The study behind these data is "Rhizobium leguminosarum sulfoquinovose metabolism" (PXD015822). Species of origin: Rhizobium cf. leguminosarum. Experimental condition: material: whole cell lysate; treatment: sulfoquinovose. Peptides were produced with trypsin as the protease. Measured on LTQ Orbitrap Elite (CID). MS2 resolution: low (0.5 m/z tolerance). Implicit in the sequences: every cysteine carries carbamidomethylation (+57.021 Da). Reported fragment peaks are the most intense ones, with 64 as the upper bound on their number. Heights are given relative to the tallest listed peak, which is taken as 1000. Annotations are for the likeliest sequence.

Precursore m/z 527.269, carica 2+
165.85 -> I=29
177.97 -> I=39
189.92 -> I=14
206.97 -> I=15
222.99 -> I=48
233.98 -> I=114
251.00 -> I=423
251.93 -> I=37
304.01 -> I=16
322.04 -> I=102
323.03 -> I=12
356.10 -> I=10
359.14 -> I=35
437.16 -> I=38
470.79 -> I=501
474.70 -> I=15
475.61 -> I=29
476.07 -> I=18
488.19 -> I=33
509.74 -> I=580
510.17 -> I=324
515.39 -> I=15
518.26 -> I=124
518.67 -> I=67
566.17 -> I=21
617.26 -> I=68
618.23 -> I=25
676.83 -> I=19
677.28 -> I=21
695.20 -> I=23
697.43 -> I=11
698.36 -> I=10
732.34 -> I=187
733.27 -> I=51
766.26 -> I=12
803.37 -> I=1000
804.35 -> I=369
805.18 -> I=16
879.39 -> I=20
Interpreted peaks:
359.14 y3 +ALR
488.19 y4 +E
617.26 y5 +E
732.34 y6 +D
803.37 y7 +A
470.79 y8^2 +H
251.00 b2 +LH
322.04 b3 +A
437.16 b4 +D
566.17 b5 +E
695.20 b6 +E
766.26 b7 +A
233.98 b2-NH3
677.28 b6-H2O
222.99 a2
518.26 p-H2O^2
618.23 y5 M+1
733.27 y6 M+1
804.35 y7 M+1
Call: LHADEEALR
Probability correct: 99%
Runners-up: nothing close
Modifications: none; Calculated mass: 1052.5251 Da; Bond coverage: 7 of 8; Precursor neutral mass: 1052.523 Da